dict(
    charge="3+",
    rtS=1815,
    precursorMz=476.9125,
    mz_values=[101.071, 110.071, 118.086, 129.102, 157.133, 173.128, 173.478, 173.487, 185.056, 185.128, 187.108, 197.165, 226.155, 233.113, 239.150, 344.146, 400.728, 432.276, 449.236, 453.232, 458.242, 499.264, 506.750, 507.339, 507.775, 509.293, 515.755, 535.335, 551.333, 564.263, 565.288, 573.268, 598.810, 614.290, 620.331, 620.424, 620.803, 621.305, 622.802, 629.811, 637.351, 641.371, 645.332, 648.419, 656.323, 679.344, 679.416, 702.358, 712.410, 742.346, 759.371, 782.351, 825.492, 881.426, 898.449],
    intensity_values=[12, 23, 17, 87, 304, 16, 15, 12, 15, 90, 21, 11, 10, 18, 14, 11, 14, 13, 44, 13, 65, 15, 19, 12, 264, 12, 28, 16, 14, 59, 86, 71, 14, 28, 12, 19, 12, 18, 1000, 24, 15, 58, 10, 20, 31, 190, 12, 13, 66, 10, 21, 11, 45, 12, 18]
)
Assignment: ALDDVRNRQQDV
Conf.: near certain
Mods: none | Formula: C57H97N21O22 | Error: +2.8 ppm | Intensity explained: 73% | Backbone bonds with an ion: 9 of 11 | Protein match: E3 ubiquitin/ISG15 ligase TRIM25 (TRIM25, Q14258) | Order not fixed by the main ion series: R8-Q10
Assigned peaks:
ion	m/z
y(1)	118.086
y(2)	233.113
y(5)	645.332
y(6)	759.371
y(7)++	458.242
y(8)++	507.775
y(9)++	565.288
y(10)++	622.802
y(11)++	679.344
y(11)+++	453.232
b(2)	185.128
b(10)++	598.810
b(11)++	656.323
y(3)-NH3	344.146
y(6)-NH3	742.346
y(7)-NH3	898.449
y(7)-H2O++	449.236
y(8)-NH3++	499.264
y(10)-NH3++	614.290
a(2)	157.133
Imm-Q	101.071

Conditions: The sample was taken from Homo sapiens. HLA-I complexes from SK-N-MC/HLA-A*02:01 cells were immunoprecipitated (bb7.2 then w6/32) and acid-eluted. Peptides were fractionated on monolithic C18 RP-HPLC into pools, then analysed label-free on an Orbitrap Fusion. Sample details: run type: fraction series; strain: SK-N-MC expressing HLA-A*02:01; material: cells; health: Ewing sarcoma; treatment: interferon gamma; dose: 100 IU/mL; time: 24 h; extract: HLA class I peptides (bb7.2 immunoprecipitation); fraction: 1. No protease was added before measurement. Instrument: Orbitrap Fusion, HCD.